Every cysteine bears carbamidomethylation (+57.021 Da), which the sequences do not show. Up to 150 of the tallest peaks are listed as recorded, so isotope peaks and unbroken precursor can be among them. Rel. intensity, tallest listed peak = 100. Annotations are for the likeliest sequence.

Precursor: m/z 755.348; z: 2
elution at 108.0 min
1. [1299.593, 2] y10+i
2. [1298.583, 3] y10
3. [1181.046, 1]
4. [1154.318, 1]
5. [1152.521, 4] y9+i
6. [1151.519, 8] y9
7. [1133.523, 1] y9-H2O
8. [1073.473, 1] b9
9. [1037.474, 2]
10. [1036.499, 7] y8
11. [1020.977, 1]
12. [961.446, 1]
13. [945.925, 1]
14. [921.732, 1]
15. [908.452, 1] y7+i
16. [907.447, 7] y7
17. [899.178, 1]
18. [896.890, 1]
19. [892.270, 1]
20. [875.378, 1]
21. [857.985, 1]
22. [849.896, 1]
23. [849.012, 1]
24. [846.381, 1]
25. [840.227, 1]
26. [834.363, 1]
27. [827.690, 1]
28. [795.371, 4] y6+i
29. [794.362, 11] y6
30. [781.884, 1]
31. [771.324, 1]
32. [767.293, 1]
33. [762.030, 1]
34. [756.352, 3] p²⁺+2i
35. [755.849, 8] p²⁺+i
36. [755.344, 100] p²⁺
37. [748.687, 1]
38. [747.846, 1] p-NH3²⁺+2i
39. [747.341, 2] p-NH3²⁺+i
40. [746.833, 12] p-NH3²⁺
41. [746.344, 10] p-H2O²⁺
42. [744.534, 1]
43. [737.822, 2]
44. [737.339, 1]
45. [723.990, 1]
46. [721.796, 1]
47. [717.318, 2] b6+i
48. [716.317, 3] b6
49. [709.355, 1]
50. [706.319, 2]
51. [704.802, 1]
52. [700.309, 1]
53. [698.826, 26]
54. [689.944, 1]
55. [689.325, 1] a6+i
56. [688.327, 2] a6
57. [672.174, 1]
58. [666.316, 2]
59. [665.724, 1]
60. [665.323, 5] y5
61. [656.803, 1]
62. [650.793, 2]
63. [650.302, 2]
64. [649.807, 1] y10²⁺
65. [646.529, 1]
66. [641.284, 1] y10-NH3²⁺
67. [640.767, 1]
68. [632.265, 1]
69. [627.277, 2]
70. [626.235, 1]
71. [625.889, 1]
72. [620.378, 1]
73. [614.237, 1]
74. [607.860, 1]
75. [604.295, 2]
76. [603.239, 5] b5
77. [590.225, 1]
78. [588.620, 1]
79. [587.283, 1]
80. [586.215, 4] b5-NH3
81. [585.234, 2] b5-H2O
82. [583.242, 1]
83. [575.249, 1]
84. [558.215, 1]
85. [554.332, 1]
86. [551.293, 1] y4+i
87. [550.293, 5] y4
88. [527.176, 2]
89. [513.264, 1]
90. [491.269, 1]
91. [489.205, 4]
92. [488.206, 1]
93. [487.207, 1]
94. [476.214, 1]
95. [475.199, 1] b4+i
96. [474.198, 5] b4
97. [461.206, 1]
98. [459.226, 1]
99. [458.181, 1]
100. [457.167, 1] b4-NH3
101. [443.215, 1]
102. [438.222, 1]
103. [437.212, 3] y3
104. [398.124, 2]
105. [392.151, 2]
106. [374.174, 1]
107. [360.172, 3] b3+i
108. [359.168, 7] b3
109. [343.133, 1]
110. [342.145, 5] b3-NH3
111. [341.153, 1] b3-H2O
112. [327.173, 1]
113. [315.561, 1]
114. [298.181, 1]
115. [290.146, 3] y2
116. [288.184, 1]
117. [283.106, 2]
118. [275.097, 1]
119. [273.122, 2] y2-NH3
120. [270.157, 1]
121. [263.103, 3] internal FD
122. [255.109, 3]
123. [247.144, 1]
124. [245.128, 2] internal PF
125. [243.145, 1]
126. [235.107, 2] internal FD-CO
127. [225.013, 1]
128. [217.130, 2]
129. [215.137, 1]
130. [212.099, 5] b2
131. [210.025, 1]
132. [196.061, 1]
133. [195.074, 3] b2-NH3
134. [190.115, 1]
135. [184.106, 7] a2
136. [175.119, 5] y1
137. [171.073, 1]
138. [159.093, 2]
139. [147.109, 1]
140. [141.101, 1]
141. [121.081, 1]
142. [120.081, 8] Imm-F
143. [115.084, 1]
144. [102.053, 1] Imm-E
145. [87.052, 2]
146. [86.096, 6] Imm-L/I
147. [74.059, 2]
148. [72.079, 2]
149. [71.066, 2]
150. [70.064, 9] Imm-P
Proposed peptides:
- NPFDEIEDLFDR | 99%
Modifications: none
Calculated monoisotopic mass: 1508.6783 Da
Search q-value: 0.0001
Taxon: Haloferax mediterranei
Residues the ladder does not order: N1-P2

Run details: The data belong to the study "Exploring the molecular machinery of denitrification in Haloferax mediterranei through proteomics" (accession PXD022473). The sample was obtained from Haloferax mediterranei ATCC 33500. The sample: strain: R-4 (ATCC 33500); material: membrane fraction (detergent micelles); genotype: wild type; treatment: anaerobic with 50 mM nitrate (denitrifying); time: 6 days anaerobic incubation; medium: 20% salt water with 0.5% yeast extract; extract: Triton X-100 solubilised membrane proteins; method: reversed-phase peptide LC, positive ESI QTOF, Auto MS/MS. Proteolysis was carried out with trypsin. Tandem mass spectra were obtained by CID.